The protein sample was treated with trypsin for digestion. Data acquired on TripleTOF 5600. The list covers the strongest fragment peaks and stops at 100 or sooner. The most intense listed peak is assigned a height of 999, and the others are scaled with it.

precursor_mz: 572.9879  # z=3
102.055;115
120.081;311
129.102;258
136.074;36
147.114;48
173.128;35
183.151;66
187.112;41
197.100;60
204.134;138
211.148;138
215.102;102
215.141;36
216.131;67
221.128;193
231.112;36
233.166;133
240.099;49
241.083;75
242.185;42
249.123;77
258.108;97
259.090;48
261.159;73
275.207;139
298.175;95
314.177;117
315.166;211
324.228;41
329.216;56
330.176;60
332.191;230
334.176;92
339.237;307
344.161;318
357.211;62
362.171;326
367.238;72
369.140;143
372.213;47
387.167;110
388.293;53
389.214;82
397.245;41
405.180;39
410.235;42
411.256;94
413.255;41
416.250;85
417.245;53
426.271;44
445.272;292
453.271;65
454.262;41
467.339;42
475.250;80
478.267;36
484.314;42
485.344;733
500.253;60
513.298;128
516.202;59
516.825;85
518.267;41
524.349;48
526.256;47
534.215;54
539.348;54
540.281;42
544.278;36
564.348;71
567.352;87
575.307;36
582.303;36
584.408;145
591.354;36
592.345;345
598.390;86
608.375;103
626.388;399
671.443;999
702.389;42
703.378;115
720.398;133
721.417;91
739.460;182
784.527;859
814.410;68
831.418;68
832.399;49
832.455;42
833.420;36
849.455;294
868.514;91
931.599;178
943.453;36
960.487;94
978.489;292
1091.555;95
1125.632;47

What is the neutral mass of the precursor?
1715.942 Da; that is (m/z − 1.00728) times 3.

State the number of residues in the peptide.
A total of 15 residues.

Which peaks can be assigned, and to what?
147.114 y1; 204.134 y2; 332.191 y3; 445.272 y4; 592.345 y5; 720.398 y6; 849.455 y7; 978.489 y8; 1091.555 y9; 216.131 b2; 329.216 b3; 416.250 b4; 513.298 b5; 626.388 b6; 739.460 b7; 868.514 b8; 1125.632 b10; 129.102 y1-18; 315.166 y3-17; 703.378 y6-17; 960.487 y8-18; 608.375 b6-18; 598.390 a6; 298.175 internal ISP; 324.228 internal PLL; 411.256 internal ISPL; 426.271 internal KISP; 453.271 internal PLLE; 534.215 internal EEQF; 102.055 imm E; 120.081 imm F

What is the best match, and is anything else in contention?
- SKISPLLEEQFLQGK | 99%

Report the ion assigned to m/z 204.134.
The ion at m/z 204.134 is y2, corresponding to the last 2 residues (GK), charge 1+.

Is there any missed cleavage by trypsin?
The missed-cleavage count is 1, with no cut after K2.